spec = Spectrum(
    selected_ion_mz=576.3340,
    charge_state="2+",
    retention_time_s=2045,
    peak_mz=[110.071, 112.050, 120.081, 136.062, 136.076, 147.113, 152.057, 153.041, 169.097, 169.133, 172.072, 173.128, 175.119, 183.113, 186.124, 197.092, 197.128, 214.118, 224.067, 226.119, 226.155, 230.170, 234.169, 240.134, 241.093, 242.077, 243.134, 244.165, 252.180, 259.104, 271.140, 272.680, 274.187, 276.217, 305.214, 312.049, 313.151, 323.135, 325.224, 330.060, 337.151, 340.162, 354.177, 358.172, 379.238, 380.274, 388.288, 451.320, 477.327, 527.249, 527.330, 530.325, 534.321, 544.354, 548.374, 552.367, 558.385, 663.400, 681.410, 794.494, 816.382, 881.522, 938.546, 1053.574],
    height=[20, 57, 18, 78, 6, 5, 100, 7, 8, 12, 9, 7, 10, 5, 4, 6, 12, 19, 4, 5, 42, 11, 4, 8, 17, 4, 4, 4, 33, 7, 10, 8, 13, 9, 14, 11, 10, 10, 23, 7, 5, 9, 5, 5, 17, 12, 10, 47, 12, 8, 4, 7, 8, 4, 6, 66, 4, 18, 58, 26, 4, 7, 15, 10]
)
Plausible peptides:
- VNGSLETK[+304.2071]: 0.99
Monoisotopic mass: 1150.6518 Da; Precursor mass error: +1.4 ppm; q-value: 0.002; Species: Rattus norvegicus
Ion assignments: 186.124 a2, 197.092 b2-NH3, 214.118 b2, 241.093 internal-NGS-H2O, 259.104 internal-NGS, 271.140 b3, 305.214 tag ion, 340.162 b4-H2O, 358.172 b4, 451.320 y1, 552.367 y2, 663.400 y3-H2O, 681.410 y3, 794.494 y4, 881.522 y5, 938.546 y6

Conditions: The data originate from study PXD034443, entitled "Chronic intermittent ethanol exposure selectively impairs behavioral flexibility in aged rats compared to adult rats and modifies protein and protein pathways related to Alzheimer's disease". Source organism: Rattus norvegicus. Recorded for this sample: material: hippocampus; time: young adult (8 weeks old at start); extract: phosphopeptide enrichment; tmt mix: ethanol gavage and water gavage rats; fraction: 10. The peptides come from proteins digested with trypsin. The data come from Q Exactive HF.